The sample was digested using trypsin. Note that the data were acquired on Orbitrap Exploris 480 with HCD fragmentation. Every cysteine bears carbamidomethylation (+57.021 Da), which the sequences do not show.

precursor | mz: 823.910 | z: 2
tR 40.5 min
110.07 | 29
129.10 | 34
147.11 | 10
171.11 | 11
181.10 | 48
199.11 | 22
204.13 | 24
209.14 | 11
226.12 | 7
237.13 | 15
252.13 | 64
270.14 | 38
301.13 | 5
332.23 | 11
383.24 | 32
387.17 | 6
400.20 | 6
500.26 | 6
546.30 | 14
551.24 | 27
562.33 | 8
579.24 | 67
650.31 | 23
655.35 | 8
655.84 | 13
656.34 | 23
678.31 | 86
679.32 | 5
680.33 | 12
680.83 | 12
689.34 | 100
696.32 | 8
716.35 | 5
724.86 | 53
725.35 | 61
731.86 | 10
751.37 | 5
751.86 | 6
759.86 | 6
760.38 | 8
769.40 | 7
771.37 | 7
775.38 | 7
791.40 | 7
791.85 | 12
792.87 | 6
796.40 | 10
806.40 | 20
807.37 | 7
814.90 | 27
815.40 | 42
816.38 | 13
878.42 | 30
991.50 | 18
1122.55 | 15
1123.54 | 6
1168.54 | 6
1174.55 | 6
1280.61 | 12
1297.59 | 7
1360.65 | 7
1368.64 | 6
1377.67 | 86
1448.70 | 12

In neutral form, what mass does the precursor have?
Take the m/z, subtract 1.00728, multiply what remains by 2, and you get 1645.805 Da.

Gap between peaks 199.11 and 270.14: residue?
Peak-to-peak difference 71.03; matches alanine (A), residue mass 71.04.

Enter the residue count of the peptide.
The peptide has 16 residues.

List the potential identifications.
- PTAPGTMISNDTEKGK 99%

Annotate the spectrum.
129.10,y1-18
147.11,y1
171.11,a2
181.10,b2-18
199.11,b2
204.13,y2
226.12,int(APG)
252.13,b3-18
270.14,b3
332.23,y3
387.17,int(PGTM)
500.26,int(PGTMI)
562.33,y5
680.33,y13-18^2
680.83,y13-17^2
689.34,y13^2
716.35,y14-17^2
724.86,y14^2
725.35,y14^2 iso1
769.40,b8
775.38,y15^2
791.40,y7
814.90,p-18^2
815.40,p-17^2
878.42,y8
991.50,y9
1122.55,y10
1168.54,b12-18
1280.61,y12
1360.65,y13-17
1377.67,y13
1448.70,y14

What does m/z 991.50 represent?
The ion y9 gives the peak at m/z 991.50; it corresponds to the last 9 residues (ISNDTEKGK), charge 1+.

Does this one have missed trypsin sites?
1 in total, after K14.